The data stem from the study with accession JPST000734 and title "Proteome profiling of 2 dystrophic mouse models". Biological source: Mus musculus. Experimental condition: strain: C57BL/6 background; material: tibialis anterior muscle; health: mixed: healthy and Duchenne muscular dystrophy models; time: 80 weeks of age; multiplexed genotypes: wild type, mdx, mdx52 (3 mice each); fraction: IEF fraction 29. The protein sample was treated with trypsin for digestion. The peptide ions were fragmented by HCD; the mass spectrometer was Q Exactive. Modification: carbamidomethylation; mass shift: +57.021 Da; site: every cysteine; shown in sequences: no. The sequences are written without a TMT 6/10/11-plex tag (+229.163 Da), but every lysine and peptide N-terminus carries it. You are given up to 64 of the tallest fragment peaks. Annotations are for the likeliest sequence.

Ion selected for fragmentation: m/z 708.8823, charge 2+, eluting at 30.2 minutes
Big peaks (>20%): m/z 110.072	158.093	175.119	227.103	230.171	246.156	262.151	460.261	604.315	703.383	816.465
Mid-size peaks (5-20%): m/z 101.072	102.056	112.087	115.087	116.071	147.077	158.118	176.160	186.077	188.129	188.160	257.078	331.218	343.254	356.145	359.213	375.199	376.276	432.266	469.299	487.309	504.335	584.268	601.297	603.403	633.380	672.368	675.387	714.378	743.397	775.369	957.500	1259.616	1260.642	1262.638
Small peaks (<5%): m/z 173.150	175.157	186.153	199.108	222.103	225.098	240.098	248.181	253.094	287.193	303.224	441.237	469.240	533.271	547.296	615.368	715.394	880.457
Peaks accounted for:
- 175.119: y1+ +R
- 246.156: y2+ +A
- 375.199: y3+ +E
- 601.297: y5+ +PE
- 714.378: y6+ +L
- 957.500: y9+ +SGV
- 331.218: b1+ +T
- 460.261: b2+ +E
- 547.296: b3+ +S
- 604.315: b4+ +G
- 703.383: b5+ +V
- 816.465: b6+ +L
- 158.093: y1-NH3+
- 584.268: y5-NH3+
- 303.224: a1+
- 432.266: a2+
- 675.387: a5+
- 356.145: internal PEE
- 102.056: imm(E)
- 112.087: imm(R-NH3)
- 230.171: whole tag
Peptide call: TESGVLPEEAR, 99%
Modifications: only the fixed ones
Chemical formula: C57[13C]4H102N15[15N]O22
Monoisotopic mass: 1415.7459 Da
Precursor error: +2.9 ppm
Source protein: ATP-dependent RNA helicase DDX24 (Ddx24, Q9ESV0)
Residues: 294-304
Species: Mus musculus